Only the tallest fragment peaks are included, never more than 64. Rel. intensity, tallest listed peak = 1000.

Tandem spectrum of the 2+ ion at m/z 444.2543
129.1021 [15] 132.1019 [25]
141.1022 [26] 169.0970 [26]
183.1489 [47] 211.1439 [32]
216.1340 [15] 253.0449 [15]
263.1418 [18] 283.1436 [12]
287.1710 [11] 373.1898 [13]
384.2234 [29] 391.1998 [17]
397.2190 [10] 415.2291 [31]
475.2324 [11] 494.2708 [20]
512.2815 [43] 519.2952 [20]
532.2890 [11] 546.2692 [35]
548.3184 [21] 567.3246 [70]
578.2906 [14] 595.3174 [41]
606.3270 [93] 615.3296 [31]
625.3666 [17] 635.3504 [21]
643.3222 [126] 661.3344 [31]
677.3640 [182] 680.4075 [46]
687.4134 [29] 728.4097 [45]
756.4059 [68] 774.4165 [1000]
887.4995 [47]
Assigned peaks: 132.1019 (y1), 141.1022 (PA-28 internal), 169.0970 (PA internal), 183.1489 (a2), 211.1439 (b2), 216.1340 (SK internal), 263.1418 (y2), 287.1710 (ASK internal), 373.1898 (y3-18), 384.2234 (PASK internal), 391.1998 (y3), 415.2291 (ASKQ internal), 475.2324 (SKQM internal), 512.2815 (PASKQ internal), 519.2952 (y4), 606.3270 (y5), 625.3666 (b6), 643.3222 (PASKQM internal), 677.3640 (y6), 728.4097 (a7), 756.4059 (b7), 774.4165 (y7), 887.4995 (p)
What it could be: {"LPASKQML": "99%"}
Chemical formula: C39H70N10O11S | Precursor mass error: -0.6 ppm | Matched intensity: 82% | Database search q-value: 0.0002 | Neutral mass: 886.494 Da

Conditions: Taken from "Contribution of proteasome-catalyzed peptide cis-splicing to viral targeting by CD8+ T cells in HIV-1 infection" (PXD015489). Source species: Homo sapiens. Recorded for this sample: strain: C8166; material: T cell line cells; treatment: HIV-1 IIIB infection; extract: HLA class I-bound peptides (W6/32 immunoprecipitation). Data were acquired on peptides that had not been treated with a protease. Instrument for these spectra: Orbitrap Fusion Lumos.